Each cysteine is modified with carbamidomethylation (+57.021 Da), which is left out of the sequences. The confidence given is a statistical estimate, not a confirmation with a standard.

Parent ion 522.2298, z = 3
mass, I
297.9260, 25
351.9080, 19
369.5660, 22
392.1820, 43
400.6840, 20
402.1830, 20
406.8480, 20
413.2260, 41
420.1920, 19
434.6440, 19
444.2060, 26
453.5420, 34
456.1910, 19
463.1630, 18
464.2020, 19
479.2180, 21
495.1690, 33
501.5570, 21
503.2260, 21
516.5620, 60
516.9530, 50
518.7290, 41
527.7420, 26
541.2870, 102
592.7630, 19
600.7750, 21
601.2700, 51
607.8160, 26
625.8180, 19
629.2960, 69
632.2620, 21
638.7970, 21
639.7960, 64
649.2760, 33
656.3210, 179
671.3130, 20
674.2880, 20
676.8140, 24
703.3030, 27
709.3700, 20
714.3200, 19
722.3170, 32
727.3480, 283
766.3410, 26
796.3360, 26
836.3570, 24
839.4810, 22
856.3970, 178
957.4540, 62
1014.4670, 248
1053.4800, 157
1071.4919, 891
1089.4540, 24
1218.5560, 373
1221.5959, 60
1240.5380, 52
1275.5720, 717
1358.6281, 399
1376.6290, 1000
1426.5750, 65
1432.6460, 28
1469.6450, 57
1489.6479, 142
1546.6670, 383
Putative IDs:
1. GMTGFGGTEADQHTR - 0.99
PTMs: none
Calculated monoisotopic mass: 1563.6736 Da
Precursor mass error: -3.9 ppm
Share of listed intensity explained: 76%
Bond coverage: 12 of 14
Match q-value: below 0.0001
Fragment annotation: 1376.6290 y_13 | 1071.4919 y_10 | 1275.5720 y_12 | 1358.6281 y_13-H2O | 1218.5560 y_11 | 727.3480 y_6 | 1014.4670 y_9 | 656.3210 y_5 | 856.3970 y_7 | 1053.4800 y_10-H2O | 1489.6479 y_14-H2O | 541.2870 y_4 | 629.2960 y_12-H2O 2+ | 957.4540 y_8 | 516.5620 precursor-NH3 3+ | 601.2700 y_11-NH3 2+ | 413.2260 y_3 | 527.7420 y_10-NH3 2+ | 600.7750 y_11-H2O 2+ | 503.2260 y_14 3+ | 479.2180 y_8 2+ | 420.1920 y_7-NH3 2+

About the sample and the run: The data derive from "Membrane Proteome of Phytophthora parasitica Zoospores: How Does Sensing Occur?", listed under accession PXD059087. The sample was sourced from Phytophthora nicotianae. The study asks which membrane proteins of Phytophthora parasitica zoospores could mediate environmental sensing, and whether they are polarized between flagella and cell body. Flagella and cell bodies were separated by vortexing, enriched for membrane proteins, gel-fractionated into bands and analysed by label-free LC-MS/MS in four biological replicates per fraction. Flagella and cell bodies separated, membrane proteins enriched (Mem-PER kit), SDS-PAGE gel bands trypsin-digested, C18 desalted; nanoElute C18 Aurora column, timsTOF Pro, positive DDA-PASEF, PEAKS label-free quantification. Digestion of the proteins employed trypsin. MS/MS acquired on timsTOF Pro.